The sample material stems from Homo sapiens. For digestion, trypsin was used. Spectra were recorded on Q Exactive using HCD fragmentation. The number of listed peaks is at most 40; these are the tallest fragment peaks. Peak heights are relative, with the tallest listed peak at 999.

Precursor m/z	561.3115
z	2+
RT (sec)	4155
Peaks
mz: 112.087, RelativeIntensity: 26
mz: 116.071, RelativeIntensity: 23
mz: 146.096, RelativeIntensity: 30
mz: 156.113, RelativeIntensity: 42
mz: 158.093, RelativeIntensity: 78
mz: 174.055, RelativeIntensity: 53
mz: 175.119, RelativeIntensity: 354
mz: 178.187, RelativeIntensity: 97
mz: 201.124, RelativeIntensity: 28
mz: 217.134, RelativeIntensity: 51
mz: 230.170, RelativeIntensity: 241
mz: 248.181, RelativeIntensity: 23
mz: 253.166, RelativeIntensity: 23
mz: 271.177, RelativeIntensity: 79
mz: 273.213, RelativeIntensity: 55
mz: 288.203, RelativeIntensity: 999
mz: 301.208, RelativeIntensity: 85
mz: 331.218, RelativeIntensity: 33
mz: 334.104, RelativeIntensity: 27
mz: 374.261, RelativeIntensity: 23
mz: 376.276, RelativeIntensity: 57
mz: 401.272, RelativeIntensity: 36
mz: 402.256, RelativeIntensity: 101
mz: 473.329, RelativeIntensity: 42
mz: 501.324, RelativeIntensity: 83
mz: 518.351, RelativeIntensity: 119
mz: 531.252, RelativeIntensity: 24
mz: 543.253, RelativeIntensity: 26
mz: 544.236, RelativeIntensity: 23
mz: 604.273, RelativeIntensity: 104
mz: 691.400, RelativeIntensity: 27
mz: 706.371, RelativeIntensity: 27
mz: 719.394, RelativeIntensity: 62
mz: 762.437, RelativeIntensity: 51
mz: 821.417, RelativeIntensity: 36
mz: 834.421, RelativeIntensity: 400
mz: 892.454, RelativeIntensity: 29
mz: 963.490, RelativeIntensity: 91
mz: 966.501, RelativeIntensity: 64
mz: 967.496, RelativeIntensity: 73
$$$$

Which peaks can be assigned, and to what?
- 288.203: y2
- 834.421: b5
- 175.119: y1
- 230.170: cleaved tag
- 604.273: y4-NH3
- 402.256: b2
- 301.208: b1
- 501.324: b3
- 271.177: y2-NH3
- 158.093: y1-NH3
- 719.394: b4
- 273.213: a1
- 473.329: a3
- 821.417: y6
- 201.124: internal-TV
- 691.400: a4
- 334.104: internal-W[Dioxidation]D
- 112.087: R-NH3 immonium
- 374.261: a2

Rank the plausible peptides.
1. [TMT6plex]-ATVW[Dioxidation]DLR 90%

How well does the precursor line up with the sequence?
Compared with the calculated m/z (561.3113), the error amounts to +0.4 ppm.